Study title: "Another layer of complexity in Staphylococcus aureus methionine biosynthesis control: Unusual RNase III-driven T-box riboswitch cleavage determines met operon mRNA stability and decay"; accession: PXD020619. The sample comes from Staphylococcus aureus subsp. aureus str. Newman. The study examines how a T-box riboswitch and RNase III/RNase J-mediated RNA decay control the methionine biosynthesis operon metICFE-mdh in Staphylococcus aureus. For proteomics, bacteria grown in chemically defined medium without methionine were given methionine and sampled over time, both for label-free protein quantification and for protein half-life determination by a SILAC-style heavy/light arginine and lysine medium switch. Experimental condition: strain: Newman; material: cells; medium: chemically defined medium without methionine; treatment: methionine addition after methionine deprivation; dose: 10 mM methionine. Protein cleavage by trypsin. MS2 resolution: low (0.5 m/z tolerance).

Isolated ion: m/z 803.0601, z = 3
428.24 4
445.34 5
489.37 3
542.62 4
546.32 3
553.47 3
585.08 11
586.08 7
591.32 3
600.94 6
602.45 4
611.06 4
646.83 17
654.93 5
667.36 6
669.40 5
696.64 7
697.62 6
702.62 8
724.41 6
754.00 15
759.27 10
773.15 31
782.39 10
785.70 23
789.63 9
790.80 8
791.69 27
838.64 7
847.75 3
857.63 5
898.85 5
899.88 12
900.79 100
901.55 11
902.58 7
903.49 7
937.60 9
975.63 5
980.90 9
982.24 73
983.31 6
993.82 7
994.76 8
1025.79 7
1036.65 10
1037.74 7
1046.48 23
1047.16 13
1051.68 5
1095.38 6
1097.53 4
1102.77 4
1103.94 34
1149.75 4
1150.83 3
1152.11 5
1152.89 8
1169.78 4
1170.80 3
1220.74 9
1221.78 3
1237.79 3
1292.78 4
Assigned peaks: 982.24 -> y17^2+, 1103.94 -> y19^2+ +NE, 445.34 -> b4, 1292.78 -> b11, 646.83 -> b11^2+, 857.63 -> b15^2+, 759.27 -> y20-18^3+, 900.79 -> y16^2+ or b16^2+, 1046.48 -> b9 or y18^2+
Proposed peptide: NSNEYPEIVFVGNHLSSTYTK[+8.0142]
Reliability: 75%